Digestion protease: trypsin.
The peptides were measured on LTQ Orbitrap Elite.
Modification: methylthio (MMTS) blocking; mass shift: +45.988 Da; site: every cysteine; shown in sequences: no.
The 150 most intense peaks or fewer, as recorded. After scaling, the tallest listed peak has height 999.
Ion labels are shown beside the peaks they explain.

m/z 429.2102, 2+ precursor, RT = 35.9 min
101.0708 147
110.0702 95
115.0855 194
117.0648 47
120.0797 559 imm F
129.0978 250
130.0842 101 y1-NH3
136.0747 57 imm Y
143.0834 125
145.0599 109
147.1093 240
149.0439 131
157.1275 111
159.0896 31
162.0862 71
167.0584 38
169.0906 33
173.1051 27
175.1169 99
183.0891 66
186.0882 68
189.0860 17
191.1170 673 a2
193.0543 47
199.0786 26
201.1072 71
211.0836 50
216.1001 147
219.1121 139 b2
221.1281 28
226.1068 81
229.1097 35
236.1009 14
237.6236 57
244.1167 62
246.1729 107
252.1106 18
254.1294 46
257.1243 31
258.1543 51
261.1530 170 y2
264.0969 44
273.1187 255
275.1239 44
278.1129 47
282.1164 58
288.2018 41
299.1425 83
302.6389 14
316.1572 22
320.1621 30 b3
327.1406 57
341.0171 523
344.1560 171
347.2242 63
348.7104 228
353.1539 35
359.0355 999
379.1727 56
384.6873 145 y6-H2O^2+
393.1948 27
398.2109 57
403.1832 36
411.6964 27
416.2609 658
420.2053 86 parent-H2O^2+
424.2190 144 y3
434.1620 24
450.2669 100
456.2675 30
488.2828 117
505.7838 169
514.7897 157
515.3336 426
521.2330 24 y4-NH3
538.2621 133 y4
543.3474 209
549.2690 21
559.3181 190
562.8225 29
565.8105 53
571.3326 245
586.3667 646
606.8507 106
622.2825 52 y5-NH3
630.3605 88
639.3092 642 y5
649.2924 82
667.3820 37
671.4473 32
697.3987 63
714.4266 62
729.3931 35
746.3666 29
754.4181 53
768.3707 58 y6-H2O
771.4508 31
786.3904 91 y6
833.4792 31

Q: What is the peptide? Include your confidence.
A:
1. AFTNYNK [95%]